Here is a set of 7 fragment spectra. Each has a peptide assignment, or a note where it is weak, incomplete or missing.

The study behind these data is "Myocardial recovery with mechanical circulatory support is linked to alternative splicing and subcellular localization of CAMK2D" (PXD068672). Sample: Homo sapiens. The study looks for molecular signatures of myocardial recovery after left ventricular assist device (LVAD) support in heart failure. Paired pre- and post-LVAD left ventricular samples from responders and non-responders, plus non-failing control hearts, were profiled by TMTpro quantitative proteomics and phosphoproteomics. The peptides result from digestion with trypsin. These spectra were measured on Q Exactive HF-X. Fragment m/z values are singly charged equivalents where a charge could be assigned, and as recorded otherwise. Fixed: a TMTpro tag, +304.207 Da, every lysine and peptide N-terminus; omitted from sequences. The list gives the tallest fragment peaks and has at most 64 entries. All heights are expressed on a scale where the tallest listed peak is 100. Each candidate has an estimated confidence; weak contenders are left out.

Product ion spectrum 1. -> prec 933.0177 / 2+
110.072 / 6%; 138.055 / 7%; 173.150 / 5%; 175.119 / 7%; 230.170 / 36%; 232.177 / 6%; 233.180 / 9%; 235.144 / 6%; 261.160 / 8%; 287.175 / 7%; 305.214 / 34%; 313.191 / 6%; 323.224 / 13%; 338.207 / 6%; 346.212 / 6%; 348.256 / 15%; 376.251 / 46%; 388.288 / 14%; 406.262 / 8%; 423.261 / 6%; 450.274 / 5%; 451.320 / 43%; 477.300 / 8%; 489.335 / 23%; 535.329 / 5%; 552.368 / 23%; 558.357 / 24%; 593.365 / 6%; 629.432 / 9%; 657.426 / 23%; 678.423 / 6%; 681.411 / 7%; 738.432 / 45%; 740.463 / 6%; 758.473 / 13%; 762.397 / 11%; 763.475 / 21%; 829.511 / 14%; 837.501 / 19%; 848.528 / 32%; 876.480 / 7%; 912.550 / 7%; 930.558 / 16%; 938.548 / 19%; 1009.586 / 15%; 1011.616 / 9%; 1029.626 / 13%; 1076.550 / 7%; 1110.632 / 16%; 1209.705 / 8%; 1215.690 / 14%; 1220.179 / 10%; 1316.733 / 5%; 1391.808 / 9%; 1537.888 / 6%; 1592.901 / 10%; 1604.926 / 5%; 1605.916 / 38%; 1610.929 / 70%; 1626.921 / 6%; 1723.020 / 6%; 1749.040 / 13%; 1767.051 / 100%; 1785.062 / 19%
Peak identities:
* 451.320 = y1
* 552.368 = y2
* 681.411 = y3
* 738.432 = y4
* 837.501 = y5
* 938.548 = y6
* 1009.586 = y7
* 1110.632 = y8
* 1209.705 = y9
* 376.251 = b1
* 489.335 = b2
* 1391.808 = y11-H3PO4
* 558.357 = b3-H3PO4
* 657.426 = b4-H3PO4
* 758.473 = b5-H3PO4
* 829.511 = b6-H3PO4
* 930.558 = b7-H3PO4
* 1029.626 = b8-H3PO4
* 1215.690 = b10-H3PO4
* 1316.733 = b11-H3PO4
* 348.256 = a1
* 305.214 = whole tag
Rank 1: ALS(+79.97)VTATVGETK, probability 99%

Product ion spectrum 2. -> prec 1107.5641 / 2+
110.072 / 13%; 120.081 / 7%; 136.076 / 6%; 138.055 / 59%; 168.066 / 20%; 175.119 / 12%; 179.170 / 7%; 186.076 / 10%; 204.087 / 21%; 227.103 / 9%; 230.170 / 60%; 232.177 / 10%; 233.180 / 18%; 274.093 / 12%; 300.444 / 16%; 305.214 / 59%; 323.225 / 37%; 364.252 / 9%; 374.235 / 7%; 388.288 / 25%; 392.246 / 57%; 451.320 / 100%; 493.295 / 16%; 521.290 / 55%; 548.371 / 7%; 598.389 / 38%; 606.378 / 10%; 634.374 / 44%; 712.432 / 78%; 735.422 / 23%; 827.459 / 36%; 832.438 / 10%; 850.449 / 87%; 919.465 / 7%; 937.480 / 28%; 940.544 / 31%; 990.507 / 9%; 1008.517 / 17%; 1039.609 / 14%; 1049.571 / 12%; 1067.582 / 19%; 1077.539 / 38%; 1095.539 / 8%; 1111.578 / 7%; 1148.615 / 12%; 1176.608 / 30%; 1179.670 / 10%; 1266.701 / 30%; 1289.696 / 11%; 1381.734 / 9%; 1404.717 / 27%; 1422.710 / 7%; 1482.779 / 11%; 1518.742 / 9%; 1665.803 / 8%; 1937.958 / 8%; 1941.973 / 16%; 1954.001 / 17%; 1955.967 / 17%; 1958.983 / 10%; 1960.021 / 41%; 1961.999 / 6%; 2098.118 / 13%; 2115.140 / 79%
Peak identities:
* 451.320 = y1
* 598.389 = y2
* 712.432 = y3
* 827.459 = y4
* 940.544 = y5
* 1039.609 = y6
* 392.246 = b1
* 521.290 = b2
* 634.374 = b3
* 735.422 = b4
* 850.449 = b5
* 937.480 = b6
* 1008.517 = b7
* 1179.670 = y8-H3PO4
* 1266.701 = y9-H3PO4
* 1381.734 = y10-H3PO4
* 1482.779 = y11-H3PO4
* 832.438 = b5-H2O
* 919.465 = b6-H2O
* 990.507 = b7-H2O
* 1077.539 = b8-H3PO4
* 1176.608 = b9-H3PO4
* 1289.696 = b10-H3PO4
* 1404.717 = b11-H3PO4
* 364.252 = a1
* 493.295 = a2
* 606.378 = a3
* 120.081 = imm(F)
* 305.214 = whole tag
Rank 1: SELTDSAS(+79.97)VLDNFK, probability 99%

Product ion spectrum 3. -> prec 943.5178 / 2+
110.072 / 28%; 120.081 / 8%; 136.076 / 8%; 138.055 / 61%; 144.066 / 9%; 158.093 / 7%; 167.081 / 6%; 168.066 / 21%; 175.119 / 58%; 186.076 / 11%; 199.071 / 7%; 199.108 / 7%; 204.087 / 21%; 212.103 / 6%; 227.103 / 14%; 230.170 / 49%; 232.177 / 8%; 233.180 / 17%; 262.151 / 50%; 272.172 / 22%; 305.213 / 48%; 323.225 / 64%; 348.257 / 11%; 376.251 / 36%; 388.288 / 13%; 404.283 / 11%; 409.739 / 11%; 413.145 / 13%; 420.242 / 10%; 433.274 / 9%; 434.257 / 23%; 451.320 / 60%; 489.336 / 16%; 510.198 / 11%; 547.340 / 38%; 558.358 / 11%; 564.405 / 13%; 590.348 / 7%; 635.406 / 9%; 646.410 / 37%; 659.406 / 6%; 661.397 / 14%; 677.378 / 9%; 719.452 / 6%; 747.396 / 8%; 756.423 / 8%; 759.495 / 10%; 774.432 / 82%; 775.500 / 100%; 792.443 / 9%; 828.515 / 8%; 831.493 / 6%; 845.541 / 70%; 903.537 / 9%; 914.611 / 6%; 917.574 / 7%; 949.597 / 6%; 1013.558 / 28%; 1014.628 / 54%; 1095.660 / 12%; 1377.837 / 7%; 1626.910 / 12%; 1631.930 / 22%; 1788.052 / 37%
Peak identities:
* 451.320 = y1
* 564.405 = y2
* 775.500 = y4
* 917.574 = y6
* 1014.628 = y7
* 376.251 = b1
* 489.336 = b2
* 558.358 = b3-H3PO4
* 659.406 = b4-H3PO4
* 774.432 = b5-H3PO4
* 1013.558 = b8-H3PO4
* 348.257 = a1
* 305.213 = whole tag
Rank 1: ALS(+79.97)TDPAAPNLK, probability 70%; alternatively ALST(+79.97)DPAAPNLK, probability 30%
Same sequence; the site is what is uncertain.

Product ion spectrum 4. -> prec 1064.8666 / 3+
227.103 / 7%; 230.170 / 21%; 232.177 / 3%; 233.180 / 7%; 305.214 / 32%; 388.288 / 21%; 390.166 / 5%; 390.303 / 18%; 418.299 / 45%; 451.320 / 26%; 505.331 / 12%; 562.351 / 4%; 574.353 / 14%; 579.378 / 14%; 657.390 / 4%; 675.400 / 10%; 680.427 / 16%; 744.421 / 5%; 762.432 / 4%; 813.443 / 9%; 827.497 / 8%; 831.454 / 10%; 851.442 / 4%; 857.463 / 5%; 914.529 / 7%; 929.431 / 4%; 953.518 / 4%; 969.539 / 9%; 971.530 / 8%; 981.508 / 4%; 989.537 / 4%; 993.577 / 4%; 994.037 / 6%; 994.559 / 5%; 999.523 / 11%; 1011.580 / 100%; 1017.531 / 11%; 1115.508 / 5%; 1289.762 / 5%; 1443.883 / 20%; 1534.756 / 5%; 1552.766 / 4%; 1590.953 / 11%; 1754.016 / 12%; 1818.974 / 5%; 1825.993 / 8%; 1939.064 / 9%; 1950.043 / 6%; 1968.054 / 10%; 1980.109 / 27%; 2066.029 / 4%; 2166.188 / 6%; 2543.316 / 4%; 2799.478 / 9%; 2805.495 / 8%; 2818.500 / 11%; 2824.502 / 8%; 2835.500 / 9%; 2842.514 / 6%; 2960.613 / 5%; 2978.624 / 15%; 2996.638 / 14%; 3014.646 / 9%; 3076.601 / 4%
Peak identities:
* 451.320 = y1
* 579.378 = y2
* 680.427 = y3
* 827.497 = y4
* 914.529 = y5
* 1011.580 = y6
* 1443.883 = y7
* 1590.953 = y8
* 1754.016 = y9
* 1980.109 = y11
* 2166.188 = y12
* 418.299 = b1
* 505.331 = b2
* 562.351 = y2-NH3
* 993.577 = y6-H2O
* 994.559 = y6-NH3
* 574.353 = b3-H3PO4
* 675.400 = b4-H3PO4
* 762.432 = b5-H3PO4
* 929.431 = b6-H3PO4
* 1115.508 = b7-H3PO4
* 390.303 = a1
* 227.103 = internal-PE
* 390.166 = internal-PEY
* 969.539 = internal-PEYFK
* 305.214 = whole tag
Rank 1: ISS(+79.97)TSS(+79.97)WPEYFKPSFTQK, probability 50%; alternatively ISSTS(+79.97)S(+79.97)WPEYFKPSFTQK, probability 25%; alternatively ISST(+79.97)SS(+79.97)WPEYFKPSFTQK, probability 20%
Same sequence; the site is what is uncertain.

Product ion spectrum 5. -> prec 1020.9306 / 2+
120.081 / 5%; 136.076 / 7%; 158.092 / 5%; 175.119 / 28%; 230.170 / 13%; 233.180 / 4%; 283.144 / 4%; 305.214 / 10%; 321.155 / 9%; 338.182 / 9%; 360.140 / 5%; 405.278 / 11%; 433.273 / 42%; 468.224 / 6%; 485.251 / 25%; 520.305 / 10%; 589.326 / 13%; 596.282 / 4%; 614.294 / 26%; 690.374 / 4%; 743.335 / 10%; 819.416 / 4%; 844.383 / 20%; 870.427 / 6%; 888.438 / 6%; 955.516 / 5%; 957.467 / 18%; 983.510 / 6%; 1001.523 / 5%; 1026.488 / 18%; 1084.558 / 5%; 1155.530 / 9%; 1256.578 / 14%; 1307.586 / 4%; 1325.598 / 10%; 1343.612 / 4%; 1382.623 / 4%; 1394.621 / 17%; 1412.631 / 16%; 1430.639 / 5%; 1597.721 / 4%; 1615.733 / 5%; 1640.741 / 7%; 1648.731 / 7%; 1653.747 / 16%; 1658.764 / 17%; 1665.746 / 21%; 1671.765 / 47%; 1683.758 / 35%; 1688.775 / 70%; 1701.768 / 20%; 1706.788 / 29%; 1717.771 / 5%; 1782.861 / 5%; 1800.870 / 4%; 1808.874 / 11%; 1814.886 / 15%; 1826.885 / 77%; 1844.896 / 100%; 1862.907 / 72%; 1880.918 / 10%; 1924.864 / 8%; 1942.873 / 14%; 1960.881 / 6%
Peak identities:
* 175.119 = y1
* 338.182 = y2
* 485.251 = y3
* 614.294 = y4
* 743.335 = y5
* 844.383 = y6
* 957.467 = y7
* 433.273 = b1
* 520.305 = b2
* 158.092 = y1-NH3
* 321.155 = y2-NH3
* 468.224 = y3-NH3
* 596.282 = y4-H2O
* 1026.488 = y8-H3PO4
* 1155.530 = y9-H3PO4
* 1256.578 = y10-H3PO4
* 589.326 = b3-H3PO4
* 690.374 = b4-H3PO4
* 819.416 = b5-H3PO4
* 405.278 = a1
* 360.140 = internal-TEE
* 120.081 = imm(F)
* 136.076 = imm(Y)
* 305.214 = whole tag
Rank 1: QSS(+79.97)TES(+79.97)ITEEFYR, probability 85%; alternatively QS(+79.97)STES(+79.97)ITEEFYR, probability 10%
Same sequence; the site is what is uncertain.

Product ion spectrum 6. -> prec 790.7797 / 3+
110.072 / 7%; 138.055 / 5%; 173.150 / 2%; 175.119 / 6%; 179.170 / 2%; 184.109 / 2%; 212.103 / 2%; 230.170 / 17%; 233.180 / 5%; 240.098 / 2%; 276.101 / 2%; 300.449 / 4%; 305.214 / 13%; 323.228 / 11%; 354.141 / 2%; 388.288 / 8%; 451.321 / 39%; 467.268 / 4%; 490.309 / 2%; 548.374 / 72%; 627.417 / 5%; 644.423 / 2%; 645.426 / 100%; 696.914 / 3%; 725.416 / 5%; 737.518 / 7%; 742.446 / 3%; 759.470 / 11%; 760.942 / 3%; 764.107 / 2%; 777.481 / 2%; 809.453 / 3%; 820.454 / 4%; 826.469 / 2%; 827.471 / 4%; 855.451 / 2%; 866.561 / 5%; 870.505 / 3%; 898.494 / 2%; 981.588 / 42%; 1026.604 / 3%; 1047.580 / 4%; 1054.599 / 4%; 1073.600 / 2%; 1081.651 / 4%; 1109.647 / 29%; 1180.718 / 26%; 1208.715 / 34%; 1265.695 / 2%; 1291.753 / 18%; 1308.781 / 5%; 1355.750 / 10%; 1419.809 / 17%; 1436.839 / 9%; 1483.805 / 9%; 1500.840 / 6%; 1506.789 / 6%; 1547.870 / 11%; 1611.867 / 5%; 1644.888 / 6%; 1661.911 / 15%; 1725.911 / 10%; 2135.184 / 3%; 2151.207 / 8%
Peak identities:
* 451.321 = y1
* 548.374 = y2
* 1725.911 = b12
* 627.417 = y3-H2O
* 305.214 = whole tag
Rank 1: RALSTWGPVPY(+79.97)LPPK, probability 80%; alternatively RALS(+79.97)TWGPVPYLPPK, probability 5%; alternatively RALST(+79.97)WGPVPYLPPK, probability 5%
Same sequence; the site is what is uncertain.

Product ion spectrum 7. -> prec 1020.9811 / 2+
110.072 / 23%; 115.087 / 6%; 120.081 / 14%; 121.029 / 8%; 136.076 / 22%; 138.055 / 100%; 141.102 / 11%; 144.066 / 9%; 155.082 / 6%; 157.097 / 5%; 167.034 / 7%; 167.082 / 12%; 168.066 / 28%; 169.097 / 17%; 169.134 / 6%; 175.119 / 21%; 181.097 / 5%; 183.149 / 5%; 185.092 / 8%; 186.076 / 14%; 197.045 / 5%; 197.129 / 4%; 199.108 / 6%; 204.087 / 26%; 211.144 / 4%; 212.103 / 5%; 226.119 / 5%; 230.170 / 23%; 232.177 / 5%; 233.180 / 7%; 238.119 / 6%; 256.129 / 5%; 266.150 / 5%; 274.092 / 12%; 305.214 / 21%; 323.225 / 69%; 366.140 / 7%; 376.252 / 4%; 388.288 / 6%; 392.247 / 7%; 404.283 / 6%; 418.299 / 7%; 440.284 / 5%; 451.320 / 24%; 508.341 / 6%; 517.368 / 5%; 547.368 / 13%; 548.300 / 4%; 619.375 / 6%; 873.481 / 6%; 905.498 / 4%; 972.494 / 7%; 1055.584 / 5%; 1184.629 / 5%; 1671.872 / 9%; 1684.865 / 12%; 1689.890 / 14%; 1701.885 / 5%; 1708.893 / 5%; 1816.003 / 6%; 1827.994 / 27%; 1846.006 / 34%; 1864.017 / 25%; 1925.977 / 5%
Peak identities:
* 175.119 = y1
* 873.481 = y8
* 392.247 = b1
* 1055.584 = y10-H3PO4
* 1184.629 = y11-H3PO4
* 548.300 = b3-H3PO4
* 305.214 = whole tag
Rank 1: SSS(+79.97)LES(+79.97)LQTAVAEVR, probability 45%; alternatively SS(+79.97)SLES(+79.97)LQTAVAEVR, probability 40%
Same sequence; the site is what is uncertain.